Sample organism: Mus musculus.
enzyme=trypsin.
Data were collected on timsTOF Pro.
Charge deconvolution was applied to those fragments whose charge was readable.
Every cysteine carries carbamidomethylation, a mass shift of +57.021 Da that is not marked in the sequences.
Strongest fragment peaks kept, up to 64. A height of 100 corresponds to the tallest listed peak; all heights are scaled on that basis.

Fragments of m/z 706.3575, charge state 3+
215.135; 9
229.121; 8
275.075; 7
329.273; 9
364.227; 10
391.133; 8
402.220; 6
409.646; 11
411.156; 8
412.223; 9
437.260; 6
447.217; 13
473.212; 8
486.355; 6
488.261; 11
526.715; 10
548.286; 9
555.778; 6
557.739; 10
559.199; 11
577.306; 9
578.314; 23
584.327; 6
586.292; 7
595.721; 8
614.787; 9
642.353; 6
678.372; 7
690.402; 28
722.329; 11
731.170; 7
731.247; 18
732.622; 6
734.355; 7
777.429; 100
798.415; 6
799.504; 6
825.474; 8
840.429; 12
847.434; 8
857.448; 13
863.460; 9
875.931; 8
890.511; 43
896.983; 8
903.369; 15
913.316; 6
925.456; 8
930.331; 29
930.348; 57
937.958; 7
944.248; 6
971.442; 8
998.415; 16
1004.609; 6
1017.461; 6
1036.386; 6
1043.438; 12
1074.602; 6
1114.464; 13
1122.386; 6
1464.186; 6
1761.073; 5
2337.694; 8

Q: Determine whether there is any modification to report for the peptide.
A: Negative.

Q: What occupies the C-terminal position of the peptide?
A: R, arginine.

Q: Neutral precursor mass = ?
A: Computed: 2116.051 Da. Method: (m/z − 1.00728) × 3.

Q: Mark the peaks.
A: 577.306 (y5) | 690.402 (y6) | 777.429 (y7) | 890.511 (y8) | 559.199 (b4) | 731.247 (b6) | 930.348 (b8) | 1043.438 (b9) | 1114.464 (b10) | 557.739 (b10++) | 402.220 (y3-NH3) | 488.261 (y4-H2O) | 913.316 (b8-NH3)

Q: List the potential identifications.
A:
1. NCFHGDAQLALISLASMLR (prob. 0.99)

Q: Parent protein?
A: Annexin A9 (Anxa9, Q9JHQ0), residues 251 to 269.

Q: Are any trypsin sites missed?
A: The peptide contains none.

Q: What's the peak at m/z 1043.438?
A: The annotation at m/z 1043.438 is b9, which stands for the first 9 residues (NCFHGDAQL), charge 1+.

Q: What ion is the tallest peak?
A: m/z 777.429, ion y7, the last 7 residues (SLASMLR), charge 1+.